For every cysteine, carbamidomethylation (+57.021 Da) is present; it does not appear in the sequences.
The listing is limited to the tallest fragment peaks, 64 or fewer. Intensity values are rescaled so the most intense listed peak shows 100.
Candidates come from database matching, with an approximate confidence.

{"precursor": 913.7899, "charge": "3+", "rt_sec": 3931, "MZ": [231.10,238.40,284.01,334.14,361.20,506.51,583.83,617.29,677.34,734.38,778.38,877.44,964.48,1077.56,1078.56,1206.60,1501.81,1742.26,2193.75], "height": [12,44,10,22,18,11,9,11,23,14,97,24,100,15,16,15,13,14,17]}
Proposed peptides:
1. M(+15.99)SVSTLVLQEGATEAEISVTSTQWR (probable, 90%)
Calculated monoisotopic mass: 2738.3433 Da | Cleavages seen: 9 of 24 | Protein match: Protein AMBP (Ambp, Q64240) | Species: Rattus norvegicus
Peak annotations: {"y2": 361.20, "y5": 677.34, "y6": 778.38, "y7": 877.44, "y8": 964.48, "y9": 1077.56, "y10": 1206.60, "b3": 334.14, "b7": 734.38, "b6-H2O": 617.29, "internal TE": 231.10, "y9 iso1": 1078.56}

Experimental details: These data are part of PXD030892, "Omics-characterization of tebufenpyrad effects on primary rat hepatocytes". Species of origin: Rattus norvegicus. Sample details: treatment: vehicle (DMSO); dose: 0 µM (1% DMSO); time: 24 h. The proteins were cleaved with trypsin. Spectra from Q Exactive.